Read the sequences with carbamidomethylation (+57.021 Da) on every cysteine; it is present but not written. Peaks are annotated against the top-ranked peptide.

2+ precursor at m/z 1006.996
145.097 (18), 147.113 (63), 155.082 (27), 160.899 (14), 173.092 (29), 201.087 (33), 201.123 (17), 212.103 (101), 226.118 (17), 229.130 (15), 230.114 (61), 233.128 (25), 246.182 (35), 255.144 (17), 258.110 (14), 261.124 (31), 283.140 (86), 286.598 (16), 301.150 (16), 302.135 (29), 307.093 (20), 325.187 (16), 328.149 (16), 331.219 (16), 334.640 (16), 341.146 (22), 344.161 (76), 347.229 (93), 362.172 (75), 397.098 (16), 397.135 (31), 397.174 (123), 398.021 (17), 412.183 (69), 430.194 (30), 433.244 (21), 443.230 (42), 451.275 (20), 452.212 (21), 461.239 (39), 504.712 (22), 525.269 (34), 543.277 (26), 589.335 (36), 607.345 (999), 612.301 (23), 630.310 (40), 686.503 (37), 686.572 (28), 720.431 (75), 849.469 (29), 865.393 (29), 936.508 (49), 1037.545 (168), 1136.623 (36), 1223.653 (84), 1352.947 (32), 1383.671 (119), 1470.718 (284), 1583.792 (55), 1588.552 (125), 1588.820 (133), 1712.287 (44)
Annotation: {"y1 +K": 147.11, "y2 +V": 246.18, "y3 +T": 347.23, "y5 +PY": 607.35, "y6 +I": 720.43, "y7 +E": 849.47, "y8 +S": 936.51, "y9 +T": 1037.55, "y10 +V": 1136.62, "y11 +S": 1223.65, "y13 +SC": 1470.72, "y14 +L": 1583.79, "b3 +GAT": 230.11, "b4 +A": 301.15, "b5 +E": 430.19, "b6 +L": 543.28, "b7 +S": 630.31, "y5-H2O": 589.34, "b3-H2O": 212.10, "b4-H2O": 283.14, "b5-H2O": 412.18, "b6-H2O": 525.27, "b7-H2O": 612.30, "AT-CO internal": 145.10, "AT-H2O internal": 155.08, "AT internal": 173.09, "AE internal": 201.09, "LS internal": 201.12, "PY-CO internal": 233.13, "PY internal": 261.12, "TAE internal": 302.14, "PYT-H2O internal": 344.16, "PYT internal": 362.17, "PYTV internal": 461.24}
Proposed sequence: GATAELSCSVTSEIPYTVK
How sure: near certain, 99%
Chemical formula: C86H141N21O32S
Theoretical neutral mass: 2011.9772 Da
Matched intensity: 73%
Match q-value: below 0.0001
Source protein: Hemicentin-1 (A0A5K4FDL1)
Position in protein: 458-476
Species: Schistosoma mansoni
Observed mass: 2011.977 Da
Residues whose order the peaks leave open: G1-T3, P15-Y16

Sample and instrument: The analysed material came from Schistosoma mansoni. Sample details: material: esophageal fragment; time: adult, 45 days after mouse infection. Cleaved with trypsin.